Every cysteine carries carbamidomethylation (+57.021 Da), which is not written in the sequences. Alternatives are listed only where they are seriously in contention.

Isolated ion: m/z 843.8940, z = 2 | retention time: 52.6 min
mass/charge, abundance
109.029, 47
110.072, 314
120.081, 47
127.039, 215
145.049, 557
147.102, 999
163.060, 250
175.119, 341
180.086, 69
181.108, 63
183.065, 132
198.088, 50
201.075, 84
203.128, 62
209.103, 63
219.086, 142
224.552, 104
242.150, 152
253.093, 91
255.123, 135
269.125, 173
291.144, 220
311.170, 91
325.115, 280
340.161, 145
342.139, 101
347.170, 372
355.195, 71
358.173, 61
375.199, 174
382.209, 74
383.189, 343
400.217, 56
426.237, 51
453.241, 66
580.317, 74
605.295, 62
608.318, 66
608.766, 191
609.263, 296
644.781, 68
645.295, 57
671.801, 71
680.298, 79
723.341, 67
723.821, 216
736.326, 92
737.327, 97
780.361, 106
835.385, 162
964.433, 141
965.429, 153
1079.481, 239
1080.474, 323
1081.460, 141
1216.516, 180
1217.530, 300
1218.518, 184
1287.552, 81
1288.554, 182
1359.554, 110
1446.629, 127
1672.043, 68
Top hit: GALSAAHDEVMTEAER, 99%
Chemical formula: C68H111N21O27S
Calculated mass: 1685.7679 Da
Precursor mass error: +3.3 ppm
Share of listed intensity explained: 28%
Protein: Uncharacterized protein (CHLRE_12g531800v5, A8IVW2)
Precursor neutral mass: 1685.773 Da
Ion assignments: 175.119 -> y1, 375.199 -> y3, 605.295 -> y5, 736.326 -> y6, 835.385 -> y7, 964.433 -> y8, 1079.481 -> y9, 1216.516 -> y10, 608.766 -> y10^2, 1287.552 -> y11, 242.150 -> b3, 400.217 -> b5, 608.318 -> b7, 723.341 -> b8, 358.173 -> y3-NH3, 311.170 -> b4-H2O, 382.209 -> b5-H2O, 453.241 -> b6-H2O, 580.317 -> a7, 110.072 -> imm. H, 965.429 -> y8 M+1

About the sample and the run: The sample was obtained from Chlamydomonas reinhardtii. The study asks how different transition zone proteins control the protein composition of cilia in Chlamydomonas reinhardtii. Cilia were isolated from wild type and three transition zone mutants (tctn1, cep290, nphp4) and profiled by label-free proteomics. Sample conditions: strain: 21gr (CC-1690, mt+); genotype: wild type; material: cilia. Proteins were digested with trypsin. Instrument: Q Exactive HF, HCD.